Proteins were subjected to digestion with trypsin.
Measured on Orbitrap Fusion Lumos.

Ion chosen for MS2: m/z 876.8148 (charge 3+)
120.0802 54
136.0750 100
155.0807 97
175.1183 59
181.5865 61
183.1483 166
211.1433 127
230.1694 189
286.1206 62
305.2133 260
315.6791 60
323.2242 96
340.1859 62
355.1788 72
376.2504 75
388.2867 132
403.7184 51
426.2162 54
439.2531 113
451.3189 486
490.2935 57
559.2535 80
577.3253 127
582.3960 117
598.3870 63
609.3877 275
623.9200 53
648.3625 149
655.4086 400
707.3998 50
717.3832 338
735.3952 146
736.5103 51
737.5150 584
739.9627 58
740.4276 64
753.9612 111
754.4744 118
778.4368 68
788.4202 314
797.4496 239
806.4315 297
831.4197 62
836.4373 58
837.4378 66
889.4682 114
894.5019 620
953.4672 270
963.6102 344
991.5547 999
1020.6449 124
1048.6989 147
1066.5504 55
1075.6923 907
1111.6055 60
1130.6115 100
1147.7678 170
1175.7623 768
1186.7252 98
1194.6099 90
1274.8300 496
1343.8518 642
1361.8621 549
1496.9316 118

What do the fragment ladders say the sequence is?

The precursor appears at m/z 876.8148 with charge 3+; its neutral mass is 2627.423 Da.

y ions: C-terminus first, starting mass water plus a proton (19.018):
y1 451.3189: +432.3011 = K(+304.21)
y2 598.3870: +147.0681 = F
y3 655.4086: +57.0216 = G
y4 754.4744: +99.0658 = V
y? 1111.6055: +357.1311 = a gap (residues unknown)
Gap from the last y ion to MH+: 1516.82 = a gap (residues unknown)

The b series goes from the N-terminus, and its starting value is a proton (1.007):
b1 376.2504: +375.2431 = A with the terminal +304.21
b? 490.2935: +114.0431 = a gap consistent with N, or G + G
b? 577.3253: +87.0318 = S
b? 648.3625: +71.0372 = A
b? 735.3952: +87.0327 = S
b? 806.4315: +71.0363 = A
b? 953.4672: +147.0357 = M(+15.99)
b? 1066.5504: +113.0832 = L/I
b? 1194.6099: +128.0595 = Q

Between the cleavages of b 1194.6099 and y 1111.6055, by the precursor mass: 323.22 = a gap (residues unknown)

That gives (tmtpro)-A[gap 114.0431]SASAM(ox)LQ[gap 323.22][gap 357.1311]VGFK(tmtpro); these steps do not settle the rest. L = Leu or Ile.

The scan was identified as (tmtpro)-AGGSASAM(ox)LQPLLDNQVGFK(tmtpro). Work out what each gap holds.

Gap 114.0431 -> GG (114.043)
Gap 323.22 -> PLL (323.221)
Gap 357.1311 -> DNQ (357.128)
Its calculated mass is 2627.424 Da, and the precursor gives 2627.423.

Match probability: 99%
Explained peaks: 451.3189: y1, 655.4086: y3, 717.3832: b6-18, 788.4202: b7-18, 806.4315: b7, 953.4672: b8, 305.2133: cleaved tag, 648.3625: b5, 735.3952: b6, 577.3253: b4, 754.4744: y4, 889.4682: b8-64, 439.2531: PLLD internal, 1130.6115: b10-64, 1194.6099: b10, 376.2504: b1, 778.4368: a7, 598.3870: y2, 1111.6055: y7, 490.2935: b3, 1066.5504: b9, 120.0802: imm F, 707.3998: a6